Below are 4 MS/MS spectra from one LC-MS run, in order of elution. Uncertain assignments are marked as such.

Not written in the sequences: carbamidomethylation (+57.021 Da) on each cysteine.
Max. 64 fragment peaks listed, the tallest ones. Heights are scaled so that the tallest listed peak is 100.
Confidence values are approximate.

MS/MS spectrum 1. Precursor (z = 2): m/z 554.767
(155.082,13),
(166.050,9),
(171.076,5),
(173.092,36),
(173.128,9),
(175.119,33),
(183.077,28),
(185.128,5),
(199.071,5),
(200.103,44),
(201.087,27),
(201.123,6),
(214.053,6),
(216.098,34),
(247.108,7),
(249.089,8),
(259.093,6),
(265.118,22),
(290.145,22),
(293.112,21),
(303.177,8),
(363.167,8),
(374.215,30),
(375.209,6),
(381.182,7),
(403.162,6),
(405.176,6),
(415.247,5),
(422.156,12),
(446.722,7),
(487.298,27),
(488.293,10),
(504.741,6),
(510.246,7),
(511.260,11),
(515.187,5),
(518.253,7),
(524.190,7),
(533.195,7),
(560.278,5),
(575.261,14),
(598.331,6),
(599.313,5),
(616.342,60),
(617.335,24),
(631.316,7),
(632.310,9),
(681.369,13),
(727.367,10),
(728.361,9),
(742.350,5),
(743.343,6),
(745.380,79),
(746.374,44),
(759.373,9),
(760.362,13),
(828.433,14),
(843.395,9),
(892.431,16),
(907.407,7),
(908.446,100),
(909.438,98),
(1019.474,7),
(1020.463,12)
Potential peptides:
1) AQ[Deamidated]YEEIAQR	very low
2) AQYEEIAQR isolated at M+1	very low
What each peak is (top candidate): 175.119: y1, 303.177: y2, 374.215: y3, 487.298: y4, 616.342: y5, 745.380: y6, 908.446: y7, 201.087: b2, 598.331: y5-H2O, 599.313: y5-NH3, 727.367: y6-H2O, 728.361: y6-NH3, 1019.474: y8-H2O, 1020.463: y8-NH3, 510.246: y8-H2O 2+, 183.077: b2-H2O, 173.092: a2, 185.128: IA internal, 200.103: AQ internal, 259.093: EE internal, 265.118: Q[Deamidated]Y-CO internal, 293.112: Q[Deamidated]Y internal, 422.156: Q[Deamidated]YE internal

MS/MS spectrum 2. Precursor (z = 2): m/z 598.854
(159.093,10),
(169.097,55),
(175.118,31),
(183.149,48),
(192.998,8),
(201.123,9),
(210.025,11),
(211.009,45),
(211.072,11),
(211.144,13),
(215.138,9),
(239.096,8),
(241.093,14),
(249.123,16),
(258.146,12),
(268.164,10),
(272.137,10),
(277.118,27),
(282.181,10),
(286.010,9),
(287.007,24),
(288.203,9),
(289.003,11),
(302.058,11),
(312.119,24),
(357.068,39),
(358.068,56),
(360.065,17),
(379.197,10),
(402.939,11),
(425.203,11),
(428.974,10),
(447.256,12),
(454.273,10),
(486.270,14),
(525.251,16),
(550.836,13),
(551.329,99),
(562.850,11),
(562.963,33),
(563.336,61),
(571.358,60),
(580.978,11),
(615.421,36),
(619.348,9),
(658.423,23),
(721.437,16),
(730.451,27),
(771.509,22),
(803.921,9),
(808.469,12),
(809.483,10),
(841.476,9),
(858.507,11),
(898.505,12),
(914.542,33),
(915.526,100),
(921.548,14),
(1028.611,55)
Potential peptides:
1) APLGQN[Deamidated]TLLLR	fairly high
What each peak is: 175.118: y1, 288.203: y2, 615.421: y5, 730.451: y6, 858.507: y7, 915.526: y8, 1028.611: y9, 563.336: y10 2+, 169.097: b2, 282.181: b3, 841.476: y7-NH3, 898.505: y8-NH3, 268.164: PLG internal

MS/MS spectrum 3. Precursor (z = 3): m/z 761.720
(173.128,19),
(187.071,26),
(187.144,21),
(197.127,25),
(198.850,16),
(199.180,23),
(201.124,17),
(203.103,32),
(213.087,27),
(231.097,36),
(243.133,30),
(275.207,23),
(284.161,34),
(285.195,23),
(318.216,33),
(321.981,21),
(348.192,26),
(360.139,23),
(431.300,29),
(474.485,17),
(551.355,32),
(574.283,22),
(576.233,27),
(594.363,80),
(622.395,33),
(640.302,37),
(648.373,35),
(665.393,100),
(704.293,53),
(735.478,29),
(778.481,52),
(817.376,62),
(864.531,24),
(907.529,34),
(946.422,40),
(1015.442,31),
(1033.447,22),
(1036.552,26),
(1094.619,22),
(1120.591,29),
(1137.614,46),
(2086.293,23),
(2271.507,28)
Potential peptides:
1) ADLEM[Oxidation]QIESLTEELAYLK[Carbamyl]K	fairly high
What each peak is: 318.216: y2, 431.300: y3, 594.363: y4, 665.393: y5, 778.481: y6, 907.529: y7, 1036.552: y8, 1137.614: y9, 187.071: b2, 576.233: b5, 704.293: b6, 817.376: b7, 946.422: b8, 1033.447: b9, 648.373: y5-NH3, 1120.591: y9-NH3, 1015.442: b9-H2O, 173.128: SL-CO internal, 201.124: SL internal, 203.103: TE-CO internal, 213.087: TE-H2O internal, 231.097: TE internal, 243.133: LE internal, 285.195: LK[Carbamyl] internal, 348.192: LAY internal, 360.139: TEE internal

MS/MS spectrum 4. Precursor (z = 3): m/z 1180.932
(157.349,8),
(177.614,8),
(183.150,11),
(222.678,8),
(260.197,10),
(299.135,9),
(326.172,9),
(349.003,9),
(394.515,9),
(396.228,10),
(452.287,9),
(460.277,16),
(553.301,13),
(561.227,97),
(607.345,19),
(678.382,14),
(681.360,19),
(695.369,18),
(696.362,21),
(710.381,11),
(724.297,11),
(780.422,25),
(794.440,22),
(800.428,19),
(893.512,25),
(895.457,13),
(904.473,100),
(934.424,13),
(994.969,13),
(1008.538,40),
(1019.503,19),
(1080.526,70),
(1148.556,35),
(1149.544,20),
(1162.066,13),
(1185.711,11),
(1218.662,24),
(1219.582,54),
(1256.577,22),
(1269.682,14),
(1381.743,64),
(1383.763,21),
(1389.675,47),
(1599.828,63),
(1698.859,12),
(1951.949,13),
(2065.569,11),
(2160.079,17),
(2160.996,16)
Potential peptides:
1) VAGGPLGE[Methyl]VVDPLYPGGSFDPLGLAEDPEAFAELK	very low
What each peak is: 260.197: y2, 460.277: y4, 607.345: y5, 678.382: y6, 904.473: y8, 1019.503: y9, 1148.556: y10, 1219.582: y11, 1389.675: y13, 1599.828: y15, 800.428: y15 2+, 2160.079: y21, 1080.526: y21 2+, 1162.066: y22 2+, 695.369: b8, 794.440: b9, 893.512: b10, 1008.538: b11, 1218.662: b13, 1381.743: b14, 994.969: y19-NH3 2+, 299.135: PGGS internal, 326.172: DPL internal, 452.287: PLGLA internal, 561.227: PGGSFD internal

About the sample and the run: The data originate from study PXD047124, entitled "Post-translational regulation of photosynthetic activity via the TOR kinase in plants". Species of origin: Nicotiana benthamiana. The proteins underwent trypsin digestion. Acquisition: HCD on Q Exactive.